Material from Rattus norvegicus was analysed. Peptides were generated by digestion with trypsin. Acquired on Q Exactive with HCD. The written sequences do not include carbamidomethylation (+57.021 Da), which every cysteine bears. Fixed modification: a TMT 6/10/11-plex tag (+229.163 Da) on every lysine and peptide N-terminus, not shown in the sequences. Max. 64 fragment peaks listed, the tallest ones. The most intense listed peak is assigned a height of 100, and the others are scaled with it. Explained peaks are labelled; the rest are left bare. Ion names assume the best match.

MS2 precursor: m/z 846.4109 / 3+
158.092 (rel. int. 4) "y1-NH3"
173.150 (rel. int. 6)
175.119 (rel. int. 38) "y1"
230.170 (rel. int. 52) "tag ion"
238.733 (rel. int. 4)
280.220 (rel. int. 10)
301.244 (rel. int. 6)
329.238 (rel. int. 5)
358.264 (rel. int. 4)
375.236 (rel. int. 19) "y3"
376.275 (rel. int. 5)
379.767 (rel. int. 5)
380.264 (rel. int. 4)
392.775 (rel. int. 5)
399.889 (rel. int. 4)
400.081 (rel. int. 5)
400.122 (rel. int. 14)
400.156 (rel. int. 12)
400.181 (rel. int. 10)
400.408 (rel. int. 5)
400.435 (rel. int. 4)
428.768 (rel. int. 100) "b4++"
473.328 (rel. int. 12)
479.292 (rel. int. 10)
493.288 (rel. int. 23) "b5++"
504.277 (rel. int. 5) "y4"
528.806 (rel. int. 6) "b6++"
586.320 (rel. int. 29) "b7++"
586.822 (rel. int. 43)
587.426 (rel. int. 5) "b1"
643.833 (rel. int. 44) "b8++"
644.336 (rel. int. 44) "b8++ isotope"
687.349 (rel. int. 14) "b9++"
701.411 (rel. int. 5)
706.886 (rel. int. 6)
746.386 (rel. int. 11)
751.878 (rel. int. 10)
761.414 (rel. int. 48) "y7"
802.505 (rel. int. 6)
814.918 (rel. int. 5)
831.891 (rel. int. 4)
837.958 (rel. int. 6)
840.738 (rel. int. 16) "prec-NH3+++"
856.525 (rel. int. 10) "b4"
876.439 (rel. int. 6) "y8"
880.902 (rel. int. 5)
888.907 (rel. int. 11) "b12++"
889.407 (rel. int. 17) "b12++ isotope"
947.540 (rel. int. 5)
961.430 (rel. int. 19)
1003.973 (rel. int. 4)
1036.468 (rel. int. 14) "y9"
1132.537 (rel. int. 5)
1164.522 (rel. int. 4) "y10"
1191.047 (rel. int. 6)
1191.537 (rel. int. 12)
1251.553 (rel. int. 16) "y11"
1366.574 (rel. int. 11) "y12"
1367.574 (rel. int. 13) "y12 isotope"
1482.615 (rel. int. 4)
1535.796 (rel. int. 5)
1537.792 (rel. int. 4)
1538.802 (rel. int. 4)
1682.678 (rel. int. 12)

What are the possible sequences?
KGPDEADDSQCDSGIESLR 99%

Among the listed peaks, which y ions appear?
y1, y3, y4, y7, y8, y9, y10, y11 and y12.